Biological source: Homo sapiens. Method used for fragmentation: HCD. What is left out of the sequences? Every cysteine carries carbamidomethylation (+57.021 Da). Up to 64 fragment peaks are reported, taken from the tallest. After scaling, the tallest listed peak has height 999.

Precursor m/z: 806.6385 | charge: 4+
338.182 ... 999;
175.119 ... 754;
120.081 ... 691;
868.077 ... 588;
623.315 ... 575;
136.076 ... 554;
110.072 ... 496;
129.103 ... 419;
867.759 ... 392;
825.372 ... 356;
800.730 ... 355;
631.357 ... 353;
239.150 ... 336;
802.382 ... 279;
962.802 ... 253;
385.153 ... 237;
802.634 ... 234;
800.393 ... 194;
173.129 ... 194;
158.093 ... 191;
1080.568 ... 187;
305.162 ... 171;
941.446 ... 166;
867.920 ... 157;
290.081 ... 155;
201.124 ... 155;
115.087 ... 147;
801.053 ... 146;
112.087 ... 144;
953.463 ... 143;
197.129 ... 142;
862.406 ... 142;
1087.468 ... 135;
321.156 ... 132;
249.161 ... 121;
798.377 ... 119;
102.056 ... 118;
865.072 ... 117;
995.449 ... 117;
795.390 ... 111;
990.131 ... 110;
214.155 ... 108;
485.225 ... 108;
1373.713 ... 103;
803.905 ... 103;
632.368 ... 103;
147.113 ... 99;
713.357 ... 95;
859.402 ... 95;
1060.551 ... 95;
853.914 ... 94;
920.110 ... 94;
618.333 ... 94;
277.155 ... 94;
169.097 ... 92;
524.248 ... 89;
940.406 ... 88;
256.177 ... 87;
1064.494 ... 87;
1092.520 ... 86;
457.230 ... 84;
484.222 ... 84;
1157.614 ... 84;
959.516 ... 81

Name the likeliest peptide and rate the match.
{"VRFLDRYFHNQEEFVRFDSDVGEYR": "99%"}

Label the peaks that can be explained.
m/z 175.119: y1
m/z 338.182: y2
m/z 524.248: y4
m/z 623.315: y5
m/z 825.372: y7
m/z 940.406: y8
m/z 1087.468: y9
m/z 995.449: y16 2+
m/z 865.072: y20 3+
m/z 990.131: y23 3+
m/z 256.177: b2
m/z 631.357: b5
m/z 867.920: b13 2+
m/z 941.446: b14 2+
m/z 800.393: b18 3+
m/z 867.759: b20 3+
m/z 962.802: b23 3+
m/z 158.093: y1-NH3
m/z 321.156: y2-NH3
m/z 239.150: b2-NH3
m/z 120.081: b2-NH3 2+
m/z 1080.568: b8-NH3
m/z 859.402: b13-NH3 2+
m/z 802.382: parent-NH3 4+
m/z 102.056: immonium E
m/z 110.072: immonium H
m/z 112.087: immonium R-NH3
m/z 136.076: immonium Y
m/z 800.730: b18 3+ isotope
m/z 802.634: parent-NH3 4+ isotope

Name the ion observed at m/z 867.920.
m/z 867.920 is identified as b13 2+, representing the first 13 residues (VRFLDRYFHNQEE), charge 2+.

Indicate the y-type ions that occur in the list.
y1, y2, y4, y5, y7, y8, y9, y16, y20 and y23.